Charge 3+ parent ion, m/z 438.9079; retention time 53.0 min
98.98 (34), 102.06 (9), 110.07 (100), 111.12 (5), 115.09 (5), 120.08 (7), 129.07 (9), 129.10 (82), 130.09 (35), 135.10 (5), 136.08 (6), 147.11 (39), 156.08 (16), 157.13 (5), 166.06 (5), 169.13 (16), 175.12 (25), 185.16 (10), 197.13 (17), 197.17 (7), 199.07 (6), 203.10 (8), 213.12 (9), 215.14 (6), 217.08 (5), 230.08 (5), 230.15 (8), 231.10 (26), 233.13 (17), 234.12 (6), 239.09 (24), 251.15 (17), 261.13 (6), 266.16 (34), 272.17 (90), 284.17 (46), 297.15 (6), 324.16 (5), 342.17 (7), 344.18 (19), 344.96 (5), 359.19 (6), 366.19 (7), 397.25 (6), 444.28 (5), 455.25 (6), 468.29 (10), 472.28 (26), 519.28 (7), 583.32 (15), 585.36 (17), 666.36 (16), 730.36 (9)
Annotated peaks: Imm-H at 110.07 | y1-H2O at 129.10 | y2 at 284.17 | y1 at 147.11 | y1-NH3 at 130.09 | y2-H2O at 266.16 | b4 at 472.28 | int(TEL) at 344.18 | b5 at 585.36 | y6-CH4SO at 666.36 | y5 at 583.32 | y4 at 468.29 | Imm-E at 102.06 | b2-NH3 at 213.12 | y6 at 730.36 | b2 at 230.15 | b3-NH3 at 342.17 | b3 at 359.19 | b4-NH3 at 455.25 | y3 at 397.25 | a4 at 444.28
Proposed sequence: KTELIM[Oxidation]DAIHK
How sure: 0.99
Calculated monoisotopic mass: 1313.7013 Da; Error: +0.4 ppm; Share of listed intensity explained: 55%; Bond coverage: 9 of 10; Protein: Proline-serine-threonine phosphatase-interacting protein 2 (PSTPIP2, Q9H939); Position in protein: 118-128; Protein's organism: Homo sapiens; Measured neutral mass: 1313.702 Da

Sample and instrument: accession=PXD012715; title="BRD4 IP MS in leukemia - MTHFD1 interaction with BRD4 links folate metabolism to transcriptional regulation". Material from Homo sapiens was analysed. Sample details: material: nuclear extract of leukemia cells; treatment: anti-BRD4 pull-down; extract: BRD4 immunopurification, on-bead digest. Digestion of the proteins employed trypsin. MS/MS on Q Exactive, fragmentation by HCD.